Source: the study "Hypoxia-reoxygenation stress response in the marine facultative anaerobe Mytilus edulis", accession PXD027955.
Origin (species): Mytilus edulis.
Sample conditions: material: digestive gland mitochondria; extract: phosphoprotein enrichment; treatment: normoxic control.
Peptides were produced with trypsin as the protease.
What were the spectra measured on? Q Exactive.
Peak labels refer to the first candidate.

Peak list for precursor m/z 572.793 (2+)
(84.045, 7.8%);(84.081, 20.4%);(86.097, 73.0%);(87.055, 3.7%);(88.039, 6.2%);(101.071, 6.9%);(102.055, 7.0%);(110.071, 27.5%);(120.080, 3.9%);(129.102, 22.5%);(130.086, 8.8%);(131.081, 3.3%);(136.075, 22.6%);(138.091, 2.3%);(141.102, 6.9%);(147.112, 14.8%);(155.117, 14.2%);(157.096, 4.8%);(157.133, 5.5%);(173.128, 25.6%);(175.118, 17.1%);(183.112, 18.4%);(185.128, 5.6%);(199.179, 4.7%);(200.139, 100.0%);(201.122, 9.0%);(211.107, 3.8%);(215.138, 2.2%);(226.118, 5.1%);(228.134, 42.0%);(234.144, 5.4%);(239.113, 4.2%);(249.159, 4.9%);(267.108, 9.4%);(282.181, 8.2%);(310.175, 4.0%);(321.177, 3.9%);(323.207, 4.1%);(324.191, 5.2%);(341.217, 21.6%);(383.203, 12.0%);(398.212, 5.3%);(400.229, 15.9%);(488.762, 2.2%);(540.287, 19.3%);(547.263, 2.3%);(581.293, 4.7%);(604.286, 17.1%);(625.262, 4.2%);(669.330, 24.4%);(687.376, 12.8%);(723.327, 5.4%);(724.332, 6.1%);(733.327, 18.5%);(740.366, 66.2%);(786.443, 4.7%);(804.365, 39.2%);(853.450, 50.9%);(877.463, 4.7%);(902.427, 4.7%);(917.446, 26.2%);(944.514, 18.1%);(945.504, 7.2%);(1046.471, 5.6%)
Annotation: 175.118 -> y1 +R; 400.229 -> y3 +PQ; 547.263 -> y4 +M(+15.99); 604.286 -> y5 +G; 733.327 -> y6 +E; 804.365 -> y7 +A; 917.446 -> y8 +L; 228.134 -> b2 +NL; 341.217 -> b3 +L; 383.203 -> y3-NH3; 540.287 -> y5-CH4SO; 669.330 -> y6-CH4SO; 740.366 -> y7-CH4SO; 853.450 -> y8-CH4SO; 211.107 -> b2-NH3; 323.207 -> b3-H2O; 324.191 -> b3-NH3; 581.293 -> b6-NH3; 87.055 -> a1; 200.139 -> a2; 157.133 -> LA-CO internal; 185.128 -> LA internal; 226.118 -> PQ internal; 84.045 -> immonium E-H2O; 86.097 -> immonium L/I; 101.071 -> immonium Q; 102.055 -> immonium E
Sequence: NLLAEGM(+15.99)PQR (prob. 0.99)
Theoretical neutral mass: 1143.5706 Da